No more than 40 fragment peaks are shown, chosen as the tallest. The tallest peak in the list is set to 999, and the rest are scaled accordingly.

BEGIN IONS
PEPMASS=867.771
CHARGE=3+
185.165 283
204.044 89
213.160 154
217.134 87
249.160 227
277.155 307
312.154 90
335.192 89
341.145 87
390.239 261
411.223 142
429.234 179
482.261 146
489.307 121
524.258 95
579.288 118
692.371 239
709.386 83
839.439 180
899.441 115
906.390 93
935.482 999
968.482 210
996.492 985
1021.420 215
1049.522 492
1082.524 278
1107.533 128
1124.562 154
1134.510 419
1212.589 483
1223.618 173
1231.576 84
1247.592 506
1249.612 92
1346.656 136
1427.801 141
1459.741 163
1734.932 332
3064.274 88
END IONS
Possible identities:
* VIDTIMSSPFANLYNPENIFTSK (confidence 90%)
PTMs: none
Molecular formula: C118H181N27O37S
Calculated mass: 2600.2832 Da
Bond coverage: 8 of 22
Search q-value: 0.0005
Organism: Nematostella vectensis
Measured neutral mass: 2600.291 Da
Order taken from the database: V1-I2, D3-T4, I5-L13, P16-E17, N18-I19, T21-K23
Marked peaks:
335.192	y3
482.261	y4
709.386	y6
935.482	y8
1049.522	y9
1212.589	y10
213.160	b2
429.234	b4
411.223	b4-H2O
185.165	a2
341.145	int(NPE)

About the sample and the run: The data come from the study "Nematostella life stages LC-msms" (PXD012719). The sample was obtained from Nematostella vectensis. Digest: trypsin. The spectra were recorded on Q Exactive. Fragments with a clear isotope pattern were recalculated as singly charged ions.